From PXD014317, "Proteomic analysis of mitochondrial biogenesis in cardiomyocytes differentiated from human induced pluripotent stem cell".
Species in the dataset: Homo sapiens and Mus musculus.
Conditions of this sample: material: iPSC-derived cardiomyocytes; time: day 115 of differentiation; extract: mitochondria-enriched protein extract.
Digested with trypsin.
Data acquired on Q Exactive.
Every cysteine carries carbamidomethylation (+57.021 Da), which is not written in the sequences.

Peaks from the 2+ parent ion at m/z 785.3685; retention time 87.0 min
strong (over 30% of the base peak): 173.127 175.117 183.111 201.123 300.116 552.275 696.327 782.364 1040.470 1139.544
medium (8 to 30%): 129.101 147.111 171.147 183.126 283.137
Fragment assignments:
- 147.111: y1
- 552.275: y5
- 782.364: y7
- 1040.470: y9
- 1139.544: y10
- 201.123: b2
- 129.101: y1-18
- 183.111: b2-18
- 173.127: a2
Plausible peptides:
1. LSETVEETEGNSFK [0.90]
PTMs: none | Explained intensity: 72% | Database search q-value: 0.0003 | Measured neutral mass: 1568.722 Da